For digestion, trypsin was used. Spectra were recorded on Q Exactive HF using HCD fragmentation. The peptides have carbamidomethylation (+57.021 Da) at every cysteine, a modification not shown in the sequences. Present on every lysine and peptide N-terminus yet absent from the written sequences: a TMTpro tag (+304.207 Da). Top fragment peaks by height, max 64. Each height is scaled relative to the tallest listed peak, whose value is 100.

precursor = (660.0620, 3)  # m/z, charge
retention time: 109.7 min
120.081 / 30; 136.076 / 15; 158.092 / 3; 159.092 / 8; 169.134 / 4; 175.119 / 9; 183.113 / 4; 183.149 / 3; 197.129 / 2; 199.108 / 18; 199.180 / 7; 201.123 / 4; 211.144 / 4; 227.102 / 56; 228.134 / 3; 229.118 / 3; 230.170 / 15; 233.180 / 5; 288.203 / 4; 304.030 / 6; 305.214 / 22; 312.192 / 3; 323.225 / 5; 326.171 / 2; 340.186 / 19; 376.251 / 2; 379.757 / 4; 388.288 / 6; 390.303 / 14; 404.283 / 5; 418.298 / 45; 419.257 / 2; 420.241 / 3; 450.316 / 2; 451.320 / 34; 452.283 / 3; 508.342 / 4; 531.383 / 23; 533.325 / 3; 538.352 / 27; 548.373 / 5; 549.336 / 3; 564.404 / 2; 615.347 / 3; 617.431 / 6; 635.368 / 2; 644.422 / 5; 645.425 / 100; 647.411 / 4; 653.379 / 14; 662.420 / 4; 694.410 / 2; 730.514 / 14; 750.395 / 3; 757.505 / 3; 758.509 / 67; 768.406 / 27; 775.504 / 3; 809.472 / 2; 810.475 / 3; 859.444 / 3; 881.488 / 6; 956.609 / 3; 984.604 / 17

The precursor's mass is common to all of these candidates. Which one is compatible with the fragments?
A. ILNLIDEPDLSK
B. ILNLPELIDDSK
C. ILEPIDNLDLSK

Answer: B
b and y ions with a match: 6 for A, 10 for B and 4 for C.

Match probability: 99%
Interpreted peaks:
* 451.320 = y1
* 538.352 = y2
* 653.379 = y3
* 768.406 = y4
* 881.488 = y5
* 418.298 = b1
* 531.383 = b2
* 645.425 = b3
* 758.509 = b4
* 984.604 = b6
* 635.368 = y3-18
* 750.395 = y4-18
* 390.303 = a1
* 617.431 = a3
* 730.514 = a4
* 956.609 = a6
* 183.149 = int LP-28
* 199.108 = int PE-28
* 201.123 = int ID-28
* 211.144 = int LP
* 227.102 = int PE
* 228.134 = int LN
* 229.118 = int ID
* 340.186 = int LPE
* 305.214 = intact tag